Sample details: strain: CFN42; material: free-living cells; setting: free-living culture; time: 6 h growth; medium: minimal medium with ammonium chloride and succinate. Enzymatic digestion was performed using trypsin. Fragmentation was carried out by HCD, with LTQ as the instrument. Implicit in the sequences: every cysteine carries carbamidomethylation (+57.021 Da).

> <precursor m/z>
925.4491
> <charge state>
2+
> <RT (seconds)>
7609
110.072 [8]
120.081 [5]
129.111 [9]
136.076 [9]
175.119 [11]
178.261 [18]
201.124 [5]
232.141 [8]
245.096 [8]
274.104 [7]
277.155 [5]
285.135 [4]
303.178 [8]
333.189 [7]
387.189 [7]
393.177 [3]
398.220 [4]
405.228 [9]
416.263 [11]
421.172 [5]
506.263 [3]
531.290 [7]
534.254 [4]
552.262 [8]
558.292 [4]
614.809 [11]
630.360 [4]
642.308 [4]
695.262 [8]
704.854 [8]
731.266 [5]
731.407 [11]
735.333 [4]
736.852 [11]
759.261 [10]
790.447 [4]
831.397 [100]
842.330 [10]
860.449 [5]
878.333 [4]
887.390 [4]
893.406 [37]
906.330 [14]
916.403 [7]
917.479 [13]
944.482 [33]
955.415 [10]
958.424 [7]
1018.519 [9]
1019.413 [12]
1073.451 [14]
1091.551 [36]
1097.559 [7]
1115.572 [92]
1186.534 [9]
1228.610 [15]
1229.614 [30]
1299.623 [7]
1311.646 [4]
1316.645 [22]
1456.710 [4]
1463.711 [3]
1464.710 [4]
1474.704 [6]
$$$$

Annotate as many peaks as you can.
{"y1": 175.119, "y2": 232.141, "y3": 303.178, "y4": 416.263, "y5": 531.290, "y6": 630.360, "y7": 731.407, "y8": 860.449, "y9": 917.479, "y10": 1018.519, "y11": 1115.572, "y11++": 558.292, "y12": 1229.614, "y13": 1316.645, "y14": 1463.711, "b2": 201.124, "b4": 387.189, "b5": 534.254, "b7": 735.333, "y11-H2O": 1097.559, "y13-NH3": 1299.623, "b9-NH3": 916.403, "a5": 506.263, "internal SAD": 274.104, "internal SADF": 421.172, "imm. F": 120.081, "y14 13C": 1464.710}

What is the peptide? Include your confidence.
LSADFSNPTGETVDLAGR - 0.99